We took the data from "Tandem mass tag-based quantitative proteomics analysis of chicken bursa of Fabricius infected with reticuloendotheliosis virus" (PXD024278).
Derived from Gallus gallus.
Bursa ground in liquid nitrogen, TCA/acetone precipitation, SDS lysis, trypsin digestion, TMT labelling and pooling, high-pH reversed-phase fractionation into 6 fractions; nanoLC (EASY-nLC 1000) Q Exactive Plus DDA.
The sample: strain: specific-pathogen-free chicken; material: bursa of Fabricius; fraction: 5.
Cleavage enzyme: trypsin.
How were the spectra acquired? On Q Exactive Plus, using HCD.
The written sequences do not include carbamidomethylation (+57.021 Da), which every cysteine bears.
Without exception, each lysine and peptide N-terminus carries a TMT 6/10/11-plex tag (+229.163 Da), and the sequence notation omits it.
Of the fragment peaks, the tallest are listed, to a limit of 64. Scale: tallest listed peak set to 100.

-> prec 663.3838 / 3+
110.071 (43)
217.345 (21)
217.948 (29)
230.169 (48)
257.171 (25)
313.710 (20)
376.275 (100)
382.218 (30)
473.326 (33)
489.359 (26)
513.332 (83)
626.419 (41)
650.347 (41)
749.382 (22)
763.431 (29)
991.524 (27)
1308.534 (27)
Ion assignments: 376.28 -> y1 +K; 513.33 -> y2 +H; 257.17 -> y2^2+; 626.42 -> y3 +L; 313.71 -> y3^2+; 650.35 -> b3 +FLC; 763.43 -> b4 +L; 991.52 -> b6 +LD; 110.07 -> H immonium; 230.17 -> tag ion
Shortlist:
- FLCLLDGSNILHK, probability 90%
Modifications: only the fixed ones | Elemental formula: C85[13C]8H152N20[15N]2O23S | Calculated monoisotopic mass: 1987.1330 Da | Cleavages seen: 6 of 12 | Protein: tRNA (guanosine(18)-2'-O)-methyltransferase TARBP1 (TARBP1, A0A8V0XZY1) | Organism: Gallus gallus